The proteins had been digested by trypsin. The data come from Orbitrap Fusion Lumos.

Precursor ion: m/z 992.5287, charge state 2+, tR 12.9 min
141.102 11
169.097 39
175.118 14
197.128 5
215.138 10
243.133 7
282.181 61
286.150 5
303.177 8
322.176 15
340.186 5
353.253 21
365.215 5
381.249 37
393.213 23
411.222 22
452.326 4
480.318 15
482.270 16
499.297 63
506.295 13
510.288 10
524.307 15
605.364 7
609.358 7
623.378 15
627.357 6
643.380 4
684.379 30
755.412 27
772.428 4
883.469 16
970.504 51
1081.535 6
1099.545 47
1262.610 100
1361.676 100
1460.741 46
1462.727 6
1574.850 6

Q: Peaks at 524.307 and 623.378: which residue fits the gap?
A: For a gap of 99.071, the match is valine (V), with residue mass 99.068.

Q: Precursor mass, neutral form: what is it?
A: Mass (neutral) 1983.043 Da, computed as (m/z − 1.00728) × 2.

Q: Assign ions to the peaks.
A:
* 175.118 = y1 +R
* 303.177 = y2 +Q
* 499.297 = y4 +PV
* 627.357 = y5 +Q
* 684.379 = y6 +G
* 755.412 = y7 +A
* 883.469 = y8 +Q
* 970.504 = y9 +S
* 1099.545 = y10 +E
* 1262.610 = y11 +Y
* 1361.676 = y12 +V
* 1460.741 = y13 +V
* 243.133 = b2 +EL
* 340.186 = b3 +P
* 411.222 = b4 +A
* 524.307 = b5 +L
* 623.378 = b6 +V
* 286.150 = y2-NH3
* 482.270 = y4-NH3
* 1081.535 = y10-H2O
* 322.176 = b3-H2O
* 393.213 = b4-H2O
* 506.295 = b5-H2O
* 605.364 = b6-H2O
* 215.138 = a2
* 141.102 = PA-CO internal
* 169.097 = PA internal
* 197.128 = PV internal
* 282.181 = LPA internal
* 381.249 = PALV internal
* 480.318 = PALVV internal
* 643.380 = PALVVY internal

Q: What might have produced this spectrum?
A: ELPALVVYESQAGQPVQR
Reliability: confident
Other candidates: none found